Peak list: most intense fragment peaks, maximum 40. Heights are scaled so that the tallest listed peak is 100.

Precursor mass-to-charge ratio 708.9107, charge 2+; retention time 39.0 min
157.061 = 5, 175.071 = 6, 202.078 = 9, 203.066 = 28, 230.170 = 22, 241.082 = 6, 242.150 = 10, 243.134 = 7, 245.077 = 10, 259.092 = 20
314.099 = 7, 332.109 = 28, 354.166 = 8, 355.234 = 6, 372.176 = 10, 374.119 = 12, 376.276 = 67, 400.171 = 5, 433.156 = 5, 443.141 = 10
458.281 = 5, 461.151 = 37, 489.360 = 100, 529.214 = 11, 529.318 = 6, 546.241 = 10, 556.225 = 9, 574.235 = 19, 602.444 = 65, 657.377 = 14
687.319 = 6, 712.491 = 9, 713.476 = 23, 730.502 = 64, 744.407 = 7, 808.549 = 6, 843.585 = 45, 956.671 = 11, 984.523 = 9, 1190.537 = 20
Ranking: {"SDEELLQILK[TMT6plex]": "99%"}
Modifications: a TMT 6/10/11-plex tag on K10 | Monoisotopic mass: 1415.8075 Da | Share of listed intensity explained: 87% | Bonds covered: 8 of 9
Assignments: [(175.071, "a2+"), (203.066, "b2+"), (230.170, "cleaved tag"), (241.082, "internal-EE-H2O"), (242.150, "internal-LQ"), (243.134, "internal-EL"), (245.077, "internal-DE"), (259.092, "internal-EE"), (314.099, "b3-H2O+"), (332.109, "b3+"), (354.166, "internal-EEL-H2O"), (355.234, "internal-LLQ"), (372.176, "internal-EEL"), (374.119, "internal-DEE"), (376.276, "y1+"), (433.156, "a4+"), (443.141, "b4-H2O+"), (461.151, "b4+"), (489.360, "y2+"), (546.241, "a5+"), (556.225, "b5-H2O+"), (574.235, "b5+"), (602.444, "y3+"), (687.319, "b6+"), (712.491, "y4-H2O+"), (713.476, "y4-NH3+"), (730.502, "y4+"), (843.585, "y5+"), (956.671, "y6+")]

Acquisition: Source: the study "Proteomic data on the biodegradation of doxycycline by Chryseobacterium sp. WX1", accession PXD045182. In terms of species, the sample is from Chryseobacterium sp. P567. Conditions of this sample: strain: WX1; material: cells; time: 24 h; medium: doxycycline degradation medium. Digestion protease: trypsin. How were the spectra acquired? On Orbitrap Exploris 480, using HCD.